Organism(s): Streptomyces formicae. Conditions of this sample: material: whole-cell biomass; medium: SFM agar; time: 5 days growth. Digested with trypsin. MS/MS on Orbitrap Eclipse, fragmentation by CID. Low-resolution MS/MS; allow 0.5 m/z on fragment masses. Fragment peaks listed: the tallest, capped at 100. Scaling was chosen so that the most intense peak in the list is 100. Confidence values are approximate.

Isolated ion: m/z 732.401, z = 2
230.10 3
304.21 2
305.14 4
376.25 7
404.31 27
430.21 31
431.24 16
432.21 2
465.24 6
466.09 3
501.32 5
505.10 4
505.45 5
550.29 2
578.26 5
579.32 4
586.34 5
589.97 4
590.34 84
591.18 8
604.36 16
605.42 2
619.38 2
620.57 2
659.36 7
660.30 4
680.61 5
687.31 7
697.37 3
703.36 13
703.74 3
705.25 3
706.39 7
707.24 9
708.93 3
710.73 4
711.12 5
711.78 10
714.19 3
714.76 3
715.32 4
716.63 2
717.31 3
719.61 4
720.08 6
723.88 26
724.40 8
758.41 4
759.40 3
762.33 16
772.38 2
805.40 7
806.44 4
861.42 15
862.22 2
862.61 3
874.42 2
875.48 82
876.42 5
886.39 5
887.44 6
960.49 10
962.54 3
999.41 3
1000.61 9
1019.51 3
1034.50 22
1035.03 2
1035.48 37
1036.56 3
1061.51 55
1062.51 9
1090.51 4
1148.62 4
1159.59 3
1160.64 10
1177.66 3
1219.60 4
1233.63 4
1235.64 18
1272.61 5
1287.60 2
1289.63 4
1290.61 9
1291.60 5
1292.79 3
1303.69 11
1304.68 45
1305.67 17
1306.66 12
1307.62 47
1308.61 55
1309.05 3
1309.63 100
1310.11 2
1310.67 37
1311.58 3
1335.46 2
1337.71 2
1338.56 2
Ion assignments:
430.21	y4
659.36	y7 +GGD
758.41	y8 +V
886.39	y9 +Q
465.24	b1 +[+304.2071]-C[+57.0215]
578.26	b2 +I
706.39	b3 +Q
805.40	b4 +V
1034.50	b7 +GGD
1289.63	b10 +IAA
1272.61	b10-NH3
550.29	a2
660.30	y7+i
806.44	b4+i
What it could be:
  [+304.2071]-C[+57.0215]IQVGGDIAAR	0.90
Chemical formula: C55[13C]7H107N17[15N]2O19S
Monoisotopic mass: 1462.7887 Da
Share of listed intensity explained: 10%
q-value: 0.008
Organism: Streptomyces formicae
Observed mass: 1462.787 Da